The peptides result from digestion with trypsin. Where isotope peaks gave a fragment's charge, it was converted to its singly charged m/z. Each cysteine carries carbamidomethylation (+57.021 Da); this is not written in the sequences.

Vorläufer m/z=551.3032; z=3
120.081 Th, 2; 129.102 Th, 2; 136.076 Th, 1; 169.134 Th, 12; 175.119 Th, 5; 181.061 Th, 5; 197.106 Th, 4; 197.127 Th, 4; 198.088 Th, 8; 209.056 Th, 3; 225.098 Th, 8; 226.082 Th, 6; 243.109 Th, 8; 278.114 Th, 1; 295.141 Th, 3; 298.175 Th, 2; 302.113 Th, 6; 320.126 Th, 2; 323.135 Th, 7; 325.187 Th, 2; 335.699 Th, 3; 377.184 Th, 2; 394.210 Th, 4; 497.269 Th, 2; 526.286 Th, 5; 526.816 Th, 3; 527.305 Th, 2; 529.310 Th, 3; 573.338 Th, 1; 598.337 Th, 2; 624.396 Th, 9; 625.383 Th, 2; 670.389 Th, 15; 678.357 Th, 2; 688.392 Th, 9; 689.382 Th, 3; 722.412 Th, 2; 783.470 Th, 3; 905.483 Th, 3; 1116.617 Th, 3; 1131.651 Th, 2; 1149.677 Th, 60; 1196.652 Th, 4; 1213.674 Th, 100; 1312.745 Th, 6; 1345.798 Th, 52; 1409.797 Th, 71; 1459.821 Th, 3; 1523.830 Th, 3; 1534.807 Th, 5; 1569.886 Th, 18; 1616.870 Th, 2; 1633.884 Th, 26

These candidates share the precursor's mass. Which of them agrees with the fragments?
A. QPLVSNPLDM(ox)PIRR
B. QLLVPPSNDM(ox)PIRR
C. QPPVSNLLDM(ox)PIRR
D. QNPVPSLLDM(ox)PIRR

The answer is D, QNPVPSLLDM(ox)PIRR. b and y ions matched: 3 for A, 3 for B, 3 for C and 8 for D.

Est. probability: 99%
Peak assignments:
| m/z | ion |
|---|---|
| 1213.674 | y10 |
| 1409.797 | y12 |
| 1149.677 | y10-CH4SO |
| 1345.798 | y12-CH4SO |
| 169.134 | int PV-CO |
| 688.392 | y5 |
| 624.396 | y5-CH4SO |
| 243.109 | b2 |
| 225.098 | b2-H2O |
| 323.135 | b3-NH3 |
| 226.082 | b2-NH3 |
| 1312.745 | y11 |
| 526.286 | int PSLLD |
| 175.119 | y1 |
| 1196.652 | y10-NH3 |
| 197.127 | int PV |
| 1116.617 | y9 |
| 1523.830 | y13 |
| 598.337 | y10-H2O^2 |
| 298.175 | int PSL |